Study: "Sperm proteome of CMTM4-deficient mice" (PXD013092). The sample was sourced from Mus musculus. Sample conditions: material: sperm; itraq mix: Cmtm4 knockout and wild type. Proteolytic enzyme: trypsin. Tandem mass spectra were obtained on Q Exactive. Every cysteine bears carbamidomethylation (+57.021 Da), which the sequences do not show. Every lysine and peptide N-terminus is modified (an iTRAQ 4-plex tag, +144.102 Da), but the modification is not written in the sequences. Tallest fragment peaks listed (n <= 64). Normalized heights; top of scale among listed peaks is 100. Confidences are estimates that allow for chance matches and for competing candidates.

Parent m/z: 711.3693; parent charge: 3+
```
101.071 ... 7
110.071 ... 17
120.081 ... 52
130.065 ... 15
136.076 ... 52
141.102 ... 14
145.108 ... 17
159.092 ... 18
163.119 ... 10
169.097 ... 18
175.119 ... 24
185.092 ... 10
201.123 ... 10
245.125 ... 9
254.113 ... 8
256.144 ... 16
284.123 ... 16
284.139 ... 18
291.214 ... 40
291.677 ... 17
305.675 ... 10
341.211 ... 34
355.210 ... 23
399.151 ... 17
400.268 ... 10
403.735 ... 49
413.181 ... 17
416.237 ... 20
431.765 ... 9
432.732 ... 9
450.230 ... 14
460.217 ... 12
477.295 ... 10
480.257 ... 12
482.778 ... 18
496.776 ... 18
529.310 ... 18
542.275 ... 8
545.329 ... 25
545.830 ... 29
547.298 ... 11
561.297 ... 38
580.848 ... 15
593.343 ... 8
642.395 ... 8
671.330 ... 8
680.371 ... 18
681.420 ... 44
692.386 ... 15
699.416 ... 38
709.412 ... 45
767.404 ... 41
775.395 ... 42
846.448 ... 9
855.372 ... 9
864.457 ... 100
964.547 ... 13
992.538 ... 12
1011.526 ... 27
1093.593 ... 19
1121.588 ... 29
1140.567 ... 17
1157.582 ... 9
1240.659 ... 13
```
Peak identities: 120.081 F immonium; 145.108 intact tag; 159.092 W immonium; 175.119 y1+; 185.092 int. PS; 201.123 int. SL; 245.125 y2-NH3+; 256.144 int. PW-CO; 284.139 int. PW; 305.675 b4++; 355.210 b5++; 403.735 b6++; 413.181 int. PWE; 416.237 b2+; 432.732 y8++; 480.257 y4+; 496.776 b7++; 561.297 b8++; 593.343 y5+; 680.371 y6+; 681.420 a5+; 692.386 b5-NH3+; 709.412 b5+; 767.404 y7+; 846.448 y8-H2O+; 864.457 y8+; 964.547 a7+; 992.538 b7+; 1011.526 y9+; 1093.593 a8+; 1121.588 b8+; 1140.567 y10+
Sequence: DRPPVPWEFPSSLAFSR
Est. probability: 99%
Runners-up: nothing close
Modifications: only the fixed ones
Molecular formula: C97[13C]3H146N25[15N]O26
Intensity explained: 57%
Bond coverage: 12 of 16
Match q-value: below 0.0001
Protein: Dynein axonemal heavy chain 17 (Dnah17, Q69Z23)
Location: 397-413
Residues whose order the peaks leave open: D1-R2, A14-S16